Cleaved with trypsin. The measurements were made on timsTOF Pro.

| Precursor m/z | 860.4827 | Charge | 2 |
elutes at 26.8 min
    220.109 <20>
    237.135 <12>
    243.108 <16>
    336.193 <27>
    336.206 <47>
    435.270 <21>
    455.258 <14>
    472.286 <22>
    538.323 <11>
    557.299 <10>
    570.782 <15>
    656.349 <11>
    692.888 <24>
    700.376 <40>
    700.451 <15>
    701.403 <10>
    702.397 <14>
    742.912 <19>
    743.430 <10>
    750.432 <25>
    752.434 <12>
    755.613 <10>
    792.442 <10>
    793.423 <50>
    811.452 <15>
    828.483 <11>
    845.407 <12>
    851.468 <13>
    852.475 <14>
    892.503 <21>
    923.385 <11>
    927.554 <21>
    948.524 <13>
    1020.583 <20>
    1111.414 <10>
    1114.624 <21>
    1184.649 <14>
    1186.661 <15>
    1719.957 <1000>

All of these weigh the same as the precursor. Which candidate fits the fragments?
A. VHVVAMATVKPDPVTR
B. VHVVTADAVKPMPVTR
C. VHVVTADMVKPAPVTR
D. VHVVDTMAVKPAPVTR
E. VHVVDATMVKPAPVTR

B, which is VHVVTADAVKPMPVTR. Per candidate, the matched b and y ions number 5 for A, 13 for B, 7 for C, 5 for D and 5 for E.

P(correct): 99%
Assigned peaks:
y4: 472.286
y6: 700.376
y7: 828.483
y8: 927.554
y10^2+: 557.299
y11: 1184.649
y13^2+: 692.888
b2: 237.135
b3: 336.206
b4: 435.270
b8: 793.423
b9: 892.503
b10: 1020.583
y4-NH3: 455.258
y7-NH3: 811.452
precursor-H2O^2+: 851.468
precursor: 1719.957